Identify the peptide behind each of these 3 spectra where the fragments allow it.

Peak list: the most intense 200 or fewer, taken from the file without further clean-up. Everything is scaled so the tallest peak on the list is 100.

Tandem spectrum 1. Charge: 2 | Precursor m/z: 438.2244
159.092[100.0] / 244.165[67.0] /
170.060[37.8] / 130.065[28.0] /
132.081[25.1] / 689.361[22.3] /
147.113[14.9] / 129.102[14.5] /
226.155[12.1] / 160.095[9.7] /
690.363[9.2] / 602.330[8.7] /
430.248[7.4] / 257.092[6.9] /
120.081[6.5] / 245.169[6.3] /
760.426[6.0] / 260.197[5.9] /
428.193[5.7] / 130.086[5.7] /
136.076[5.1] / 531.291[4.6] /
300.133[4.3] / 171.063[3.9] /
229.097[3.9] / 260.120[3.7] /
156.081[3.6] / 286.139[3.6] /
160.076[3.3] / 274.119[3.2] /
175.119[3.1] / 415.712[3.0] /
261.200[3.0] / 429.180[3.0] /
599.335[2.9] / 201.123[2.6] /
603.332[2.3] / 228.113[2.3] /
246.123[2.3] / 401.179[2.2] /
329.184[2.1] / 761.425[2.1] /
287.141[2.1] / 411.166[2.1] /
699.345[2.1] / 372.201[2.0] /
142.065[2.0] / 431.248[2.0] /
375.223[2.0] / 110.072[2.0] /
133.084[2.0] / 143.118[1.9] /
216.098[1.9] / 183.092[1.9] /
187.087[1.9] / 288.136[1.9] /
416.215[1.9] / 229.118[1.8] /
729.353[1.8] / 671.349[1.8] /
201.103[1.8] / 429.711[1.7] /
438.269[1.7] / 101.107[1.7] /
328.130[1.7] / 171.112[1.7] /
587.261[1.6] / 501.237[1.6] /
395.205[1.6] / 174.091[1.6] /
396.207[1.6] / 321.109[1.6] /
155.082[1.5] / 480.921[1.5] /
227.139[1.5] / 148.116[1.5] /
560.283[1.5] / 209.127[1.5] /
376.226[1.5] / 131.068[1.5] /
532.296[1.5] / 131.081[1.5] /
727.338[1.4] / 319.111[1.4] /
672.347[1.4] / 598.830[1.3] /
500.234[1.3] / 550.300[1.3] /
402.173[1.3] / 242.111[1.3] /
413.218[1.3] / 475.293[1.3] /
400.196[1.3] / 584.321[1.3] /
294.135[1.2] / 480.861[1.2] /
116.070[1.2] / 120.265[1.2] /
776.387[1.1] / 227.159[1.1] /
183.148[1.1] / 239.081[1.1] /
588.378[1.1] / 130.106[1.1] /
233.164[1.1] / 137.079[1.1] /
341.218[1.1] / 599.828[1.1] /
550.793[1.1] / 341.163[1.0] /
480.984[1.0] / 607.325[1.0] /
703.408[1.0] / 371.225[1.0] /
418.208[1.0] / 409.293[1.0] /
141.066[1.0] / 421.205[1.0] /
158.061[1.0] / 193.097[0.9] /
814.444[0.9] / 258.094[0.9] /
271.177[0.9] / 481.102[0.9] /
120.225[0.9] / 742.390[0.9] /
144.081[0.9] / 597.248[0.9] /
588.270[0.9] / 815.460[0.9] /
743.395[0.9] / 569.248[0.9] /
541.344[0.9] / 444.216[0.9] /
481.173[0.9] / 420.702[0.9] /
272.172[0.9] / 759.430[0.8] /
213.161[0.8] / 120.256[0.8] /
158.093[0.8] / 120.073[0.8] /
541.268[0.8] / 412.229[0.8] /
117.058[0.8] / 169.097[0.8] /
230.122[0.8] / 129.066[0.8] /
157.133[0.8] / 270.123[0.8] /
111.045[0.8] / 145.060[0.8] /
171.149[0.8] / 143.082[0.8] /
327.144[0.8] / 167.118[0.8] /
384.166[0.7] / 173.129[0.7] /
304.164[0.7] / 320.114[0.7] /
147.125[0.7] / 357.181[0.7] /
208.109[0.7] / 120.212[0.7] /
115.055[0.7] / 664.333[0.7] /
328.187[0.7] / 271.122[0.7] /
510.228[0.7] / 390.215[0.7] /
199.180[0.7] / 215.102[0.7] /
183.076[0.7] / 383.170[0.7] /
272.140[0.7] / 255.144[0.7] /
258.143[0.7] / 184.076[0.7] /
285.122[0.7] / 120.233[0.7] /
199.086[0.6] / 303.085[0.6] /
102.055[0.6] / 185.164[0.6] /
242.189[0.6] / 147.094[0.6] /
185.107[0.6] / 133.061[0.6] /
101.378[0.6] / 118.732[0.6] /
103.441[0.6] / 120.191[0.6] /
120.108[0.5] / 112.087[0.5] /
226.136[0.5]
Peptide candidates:
1. VASDQDLK (possible)
Peak labels: K immonium (101.107), y1-18 (129.102), y1-17 (130.086), y1-18 isotope (130.106), a2 (143.118), y1 (147.113), y1 isotope (148.116), b2 (171.112), y2-18 (242.189), b3 (258.143), y2 (260.197), y3 (375.223), precursor-17(2+) (429.711), y7 (776.387)

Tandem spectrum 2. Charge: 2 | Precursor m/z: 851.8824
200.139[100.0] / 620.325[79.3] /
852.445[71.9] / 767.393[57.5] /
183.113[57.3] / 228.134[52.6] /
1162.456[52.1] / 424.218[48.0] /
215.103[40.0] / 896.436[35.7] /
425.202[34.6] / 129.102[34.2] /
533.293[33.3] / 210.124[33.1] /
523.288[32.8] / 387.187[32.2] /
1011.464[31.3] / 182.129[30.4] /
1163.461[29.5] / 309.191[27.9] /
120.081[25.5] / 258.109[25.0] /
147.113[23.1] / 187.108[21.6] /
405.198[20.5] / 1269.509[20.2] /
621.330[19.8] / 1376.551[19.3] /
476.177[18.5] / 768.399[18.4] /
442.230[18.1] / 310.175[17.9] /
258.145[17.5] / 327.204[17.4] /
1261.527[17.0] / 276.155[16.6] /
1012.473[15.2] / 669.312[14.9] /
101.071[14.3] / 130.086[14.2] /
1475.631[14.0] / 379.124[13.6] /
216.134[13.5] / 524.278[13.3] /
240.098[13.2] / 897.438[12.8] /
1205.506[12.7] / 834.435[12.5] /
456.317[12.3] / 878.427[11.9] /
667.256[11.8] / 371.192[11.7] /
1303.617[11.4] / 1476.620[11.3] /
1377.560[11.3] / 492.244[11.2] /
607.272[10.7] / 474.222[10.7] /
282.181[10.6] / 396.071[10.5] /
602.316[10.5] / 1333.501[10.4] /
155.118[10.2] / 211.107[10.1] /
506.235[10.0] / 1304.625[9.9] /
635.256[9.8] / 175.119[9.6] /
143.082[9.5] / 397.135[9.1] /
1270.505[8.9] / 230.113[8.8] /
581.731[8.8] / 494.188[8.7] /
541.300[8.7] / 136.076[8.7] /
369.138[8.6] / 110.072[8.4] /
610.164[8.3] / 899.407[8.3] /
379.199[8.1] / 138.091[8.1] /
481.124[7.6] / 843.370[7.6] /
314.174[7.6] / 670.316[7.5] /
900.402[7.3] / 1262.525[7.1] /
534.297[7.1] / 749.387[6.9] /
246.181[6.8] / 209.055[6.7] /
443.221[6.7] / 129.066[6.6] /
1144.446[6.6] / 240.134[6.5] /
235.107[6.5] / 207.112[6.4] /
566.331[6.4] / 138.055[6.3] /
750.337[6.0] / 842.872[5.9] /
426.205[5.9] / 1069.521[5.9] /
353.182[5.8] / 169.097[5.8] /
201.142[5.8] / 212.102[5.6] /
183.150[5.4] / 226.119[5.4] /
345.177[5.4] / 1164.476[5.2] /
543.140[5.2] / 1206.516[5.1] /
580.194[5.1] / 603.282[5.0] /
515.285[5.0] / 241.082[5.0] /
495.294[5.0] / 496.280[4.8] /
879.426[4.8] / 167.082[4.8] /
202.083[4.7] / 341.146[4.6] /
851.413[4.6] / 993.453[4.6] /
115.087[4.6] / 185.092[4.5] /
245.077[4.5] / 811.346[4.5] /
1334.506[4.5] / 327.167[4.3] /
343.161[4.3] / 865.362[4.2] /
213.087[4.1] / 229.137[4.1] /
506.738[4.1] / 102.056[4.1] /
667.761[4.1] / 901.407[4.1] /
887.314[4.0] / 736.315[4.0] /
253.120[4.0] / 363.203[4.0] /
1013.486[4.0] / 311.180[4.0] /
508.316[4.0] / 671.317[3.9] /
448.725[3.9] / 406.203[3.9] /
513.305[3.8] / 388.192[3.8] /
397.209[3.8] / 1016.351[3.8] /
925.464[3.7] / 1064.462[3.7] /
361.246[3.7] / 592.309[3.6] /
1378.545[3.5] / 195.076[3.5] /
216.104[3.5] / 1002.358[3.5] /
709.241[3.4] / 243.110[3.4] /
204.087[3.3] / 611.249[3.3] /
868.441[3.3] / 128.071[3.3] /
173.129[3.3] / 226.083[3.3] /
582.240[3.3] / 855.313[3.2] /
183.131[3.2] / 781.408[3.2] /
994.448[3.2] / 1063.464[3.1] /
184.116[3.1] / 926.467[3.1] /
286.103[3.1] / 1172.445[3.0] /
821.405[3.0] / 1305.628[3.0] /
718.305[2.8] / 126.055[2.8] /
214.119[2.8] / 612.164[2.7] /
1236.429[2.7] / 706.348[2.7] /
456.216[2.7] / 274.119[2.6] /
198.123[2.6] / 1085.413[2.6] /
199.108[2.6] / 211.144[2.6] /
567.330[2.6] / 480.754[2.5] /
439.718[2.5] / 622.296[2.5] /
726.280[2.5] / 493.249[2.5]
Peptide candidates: unassigned

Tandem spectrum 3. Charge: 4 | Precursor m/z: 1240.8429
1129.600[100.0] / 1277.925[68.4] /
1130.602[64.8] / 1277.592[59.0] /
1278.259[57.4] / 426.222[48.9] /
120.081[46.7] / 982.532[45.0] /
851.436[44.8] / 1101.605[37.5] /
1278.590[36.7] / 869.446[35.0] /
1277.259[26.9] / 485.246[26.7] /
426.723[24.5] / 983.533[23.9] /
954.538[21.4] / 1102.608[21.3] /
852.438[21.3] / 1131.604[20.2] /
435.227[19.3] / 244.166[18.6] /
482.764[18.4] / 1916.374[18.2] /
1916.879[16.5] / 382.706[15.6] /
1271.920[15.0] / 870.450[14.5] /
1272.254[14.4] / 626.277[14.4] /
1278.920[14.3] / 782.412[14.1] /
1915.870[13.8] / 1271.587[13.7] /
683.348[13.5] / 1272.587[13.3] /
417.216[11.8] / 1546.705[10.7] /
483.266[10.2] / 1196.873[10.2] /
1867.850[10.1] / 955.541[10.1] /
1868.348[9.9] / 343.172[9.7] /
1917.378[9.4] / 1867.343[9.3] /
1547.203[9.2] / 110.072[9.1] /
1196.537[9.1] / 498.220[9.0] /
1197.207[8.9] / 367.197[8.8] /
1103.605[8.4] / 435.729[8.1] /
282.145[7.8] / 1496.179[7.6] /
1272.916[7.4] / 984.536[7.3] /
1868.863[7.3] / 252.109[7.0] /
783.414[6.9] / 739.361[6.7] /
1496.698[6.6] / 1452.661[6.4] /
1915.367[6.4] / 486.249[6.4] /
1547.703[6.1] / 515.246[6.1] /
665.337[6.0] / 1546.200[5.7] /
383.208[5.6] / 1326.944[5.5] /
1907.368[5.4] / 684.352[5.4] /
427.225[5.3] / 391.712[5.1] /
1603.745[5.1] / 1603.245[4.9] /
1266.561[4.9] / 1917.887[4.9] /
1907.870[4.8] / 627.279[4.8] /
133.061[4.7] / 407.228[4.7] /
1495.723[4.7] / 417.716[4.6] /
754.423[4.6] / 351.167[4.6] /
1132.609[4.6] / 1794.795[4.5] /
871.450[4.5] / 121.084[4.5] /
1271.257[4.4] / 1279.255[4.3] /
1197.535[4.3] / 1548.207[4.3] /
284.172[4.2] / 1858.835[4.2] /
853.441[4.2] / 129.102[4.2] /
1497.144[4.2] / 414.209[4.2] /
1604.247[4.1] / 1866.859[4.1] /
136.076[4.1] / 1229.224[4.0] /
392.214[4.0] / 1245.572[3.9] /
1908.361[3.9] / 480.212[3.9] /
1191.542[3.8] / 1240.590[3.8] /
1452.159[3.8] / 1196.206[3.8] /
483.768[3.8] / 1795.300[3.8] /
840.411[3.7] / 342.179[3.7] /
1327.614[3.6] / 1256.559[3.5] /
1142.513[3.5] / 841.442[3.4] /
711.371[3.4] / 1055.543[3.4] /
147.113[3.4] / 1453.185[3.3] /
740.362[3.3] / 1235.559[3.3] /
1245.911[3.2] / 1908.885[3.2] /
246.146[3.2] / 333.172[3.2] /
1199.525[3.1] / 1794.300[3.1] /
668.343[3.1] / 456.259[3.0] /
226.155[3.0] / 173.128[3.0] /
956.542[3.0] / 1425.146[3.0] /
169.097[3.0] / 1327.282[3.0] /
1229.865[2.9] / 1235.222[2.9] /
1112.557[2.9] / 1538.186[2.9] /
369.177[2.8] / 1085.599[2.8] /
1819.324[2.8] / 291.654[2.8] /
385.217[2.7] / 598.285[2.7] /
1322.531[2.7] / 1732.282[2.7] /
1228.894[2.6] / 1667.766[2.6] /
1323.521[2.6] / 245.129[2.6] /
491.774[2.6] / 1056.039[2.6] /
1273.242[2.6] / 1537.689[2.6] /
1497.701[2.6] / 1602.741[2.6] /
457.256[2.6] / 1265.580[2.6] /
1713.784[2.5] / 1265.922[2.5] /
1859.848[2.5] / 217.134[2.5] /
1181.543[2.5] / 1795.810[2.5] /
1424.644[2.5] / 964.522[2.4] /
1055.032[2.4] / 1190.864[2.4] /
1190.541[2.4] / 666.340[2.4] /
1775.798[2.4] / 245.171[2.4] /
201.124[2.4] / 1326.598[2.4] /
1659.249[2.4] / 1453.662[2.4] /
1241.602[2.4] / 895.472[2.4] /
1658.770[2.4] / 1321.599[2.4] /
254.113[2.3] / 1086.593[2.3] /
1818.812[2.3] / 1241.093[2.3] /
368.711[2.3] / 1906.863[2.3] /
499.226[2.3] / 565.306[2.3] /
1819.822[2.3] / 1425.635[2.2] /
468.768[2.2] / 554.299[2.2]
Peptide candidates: no peptide assigned

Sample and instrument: The biological source of the sample is Drosophila melanogaster. The protein sample was treated with trypsin for digestion. Fragmentation: HCD; instrument: Q Exactive.